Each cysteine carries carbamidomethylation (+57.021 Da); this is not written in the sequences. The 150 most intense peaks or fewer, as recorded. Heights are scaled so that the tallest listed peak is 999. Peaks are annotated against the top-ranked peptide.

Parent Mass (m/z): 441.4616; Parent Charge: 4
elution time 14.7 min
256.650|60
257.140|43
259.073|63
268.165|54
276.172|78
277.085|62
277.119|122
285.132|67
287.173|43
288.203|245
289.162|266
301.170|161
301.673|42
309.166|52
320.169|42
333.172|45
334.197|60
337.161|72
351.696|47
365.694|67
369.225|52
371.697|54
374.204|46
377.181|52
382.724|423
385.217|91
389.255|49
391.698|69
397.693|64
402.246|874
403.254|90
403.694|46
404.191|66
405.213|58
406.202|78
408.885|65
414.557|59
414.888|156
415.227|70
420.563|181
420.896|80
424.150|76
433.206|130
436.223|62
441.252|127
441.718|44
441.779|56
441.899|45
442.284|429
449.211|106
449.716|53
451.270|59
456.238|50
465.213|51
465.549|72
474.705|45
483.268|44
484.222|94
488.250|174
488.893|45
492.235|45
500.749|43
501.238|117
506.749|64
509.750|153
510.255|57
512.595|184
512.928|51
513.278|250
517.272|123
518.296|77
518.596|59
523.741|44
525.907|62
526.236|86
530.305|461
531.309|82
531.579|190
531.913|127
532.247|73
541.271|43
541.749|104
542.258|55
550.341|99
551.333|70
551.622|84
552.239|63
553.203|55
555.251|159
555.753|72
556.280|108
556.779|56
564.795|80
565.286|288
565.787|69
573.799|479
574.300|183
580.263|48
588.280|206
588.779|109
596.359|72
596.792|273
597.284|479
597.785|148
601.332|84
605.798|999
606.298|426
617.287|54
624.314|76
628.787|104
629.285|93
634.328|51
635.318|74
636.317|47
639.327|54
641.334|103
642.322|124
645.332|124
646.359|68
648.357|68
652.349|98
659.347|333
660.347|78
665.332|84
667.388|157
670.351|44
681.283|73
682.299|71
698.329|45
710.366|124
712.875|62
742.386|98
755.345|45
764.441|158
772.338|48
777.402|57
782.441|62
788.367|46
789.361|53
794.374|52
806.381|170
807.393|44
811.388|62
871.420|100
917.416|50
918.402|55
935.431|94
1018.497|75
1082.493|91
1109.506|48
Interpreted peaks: 289.16: y2 +NR, 404.19: y3 +D, 517.27: y4 +L, 645.33: y5 +Q, 391.70: y6++ +H, 449.21: y7++ +D, 1109.51: y9 +PD, 555.25: y9++, 628.79: y10++ +F, 465.21: y11+++ +H, 488.89: y12+++ +A, 531.58: y14+++ +GA, 588.28: prec+++, 449.72: y7++ M+1, 465.55: y11+++ M+1, 531.91: y14+++ M+1, 532.25: y14+++ M+2, 555.75: y9++ M+1, 629.29: y10++ M+1
Peptide call: AVGAAHFPDDHQLDNR
ID confidence: 0.90
Modifications: none; Elemental formula: C75H111N25O25; Share of listed intensity explained: 12%; Cleavages seen: 11 of 15; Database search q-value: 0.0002
Probably co-isolated: IKFEM(+15.99)EQNLR, charge 3, m/z 441.89; its peaks: 288.20: y2, 389.26: b3, 402.25: y3, 518.30: b4, 530.31: y4, 659.35: y5, 665.33: b5, 794.37: b6, 806.38: y6, 935.43: y7, 1082.49: y8

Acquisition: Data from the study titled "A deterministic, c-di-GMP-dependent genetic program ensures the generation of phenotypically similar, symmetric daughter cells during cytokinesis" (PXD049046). Sample origin: Myxococcus xanthus. Recorded for this sample: material: cells; treatment: biotin 100 µM and cephalexin 35 µg/ml; time: 4 h; medium: 1% CTT liquid medium; extract: streptavidin enrichment of biotinylated proteins, on-bead tryptic digest. Proteolysis was carried out with trypsin. Tandem mass spectra were obtained on Orbitrap Exploris 480 by means of HCD fragmentation.